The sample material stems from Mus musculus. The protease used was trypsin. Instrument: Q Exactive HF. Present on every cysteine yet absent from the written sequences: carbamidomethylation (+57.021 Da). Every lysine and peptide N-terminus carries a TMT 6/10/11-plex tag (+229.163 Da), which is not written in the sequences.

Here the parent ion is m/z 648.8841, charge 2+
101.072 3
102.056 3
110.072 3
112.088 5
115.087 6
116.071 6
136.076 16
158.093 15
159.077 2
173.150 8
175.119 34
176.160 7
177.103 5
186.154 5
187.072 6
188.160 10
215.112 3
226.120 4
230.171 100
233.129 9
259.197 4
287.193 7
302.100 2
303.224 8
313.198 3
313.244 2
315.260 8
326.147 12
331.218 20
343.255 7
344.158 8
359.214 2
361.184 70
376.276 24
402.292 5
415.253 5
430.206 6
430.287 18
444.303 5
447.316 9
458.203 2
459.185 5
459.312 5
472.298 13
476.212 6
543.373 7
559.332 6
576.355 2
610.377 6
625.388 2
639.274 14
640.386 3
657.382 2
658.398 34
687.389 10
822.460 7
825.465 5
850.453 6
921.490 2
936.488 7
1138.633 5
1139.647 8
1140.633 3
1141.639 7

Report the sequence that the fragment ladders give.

Precursor record: m/z 648.8841 | charge 2+ | neutral mass 1295.754 Da.

Starting from water plus a proton (19.018), the y series reads from the C-terminus:
y1 376.276: +357.258 = K(+229.16)
y2 447.316: +71.040 = A
y3 610.377: +163.061 = Y
y5 825.465: +215.088 = a gap, perhaps N + T, or Q + S
Last y -> MH+ (whole peptide): 471.30 = a gap, perhaps E + L/I, after taking off the terminal +229.16

The b-ion series, read from the N-terminus, with a start of 1.007 (one proton):
b1 343.255: +342.248 = L/I with the terminal +229.16
b2 472.298: +129.043 = E
b3 559.332: +87.034 = S
b4 687.389: +128.057 = Q
b5 850.453: +163.064 = Y
b6 921.490: +71.037 = A
The last b ion falls 357.26 short of MH+ minus water, which corresponds to K(+229.16)

Spectrum assigned to LESQYAK (calc. 1295.749 Da). The mass differences alone cannot distinguish L from I.

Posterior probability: 99%
Fragment annotation:
immonium Q 101.072
immonium E 102.056
immonium Y 136.076
whole tag 230.171
a1 315.260
b1 343.255
y1 376.276
y2-NH3 430.287
a2 444.303
y2 447.316
b2 472.298
b3 559.332
y3 610.377
b4 687.389
a5 822.460
y5 825.465
b5 850.453
b6 921.490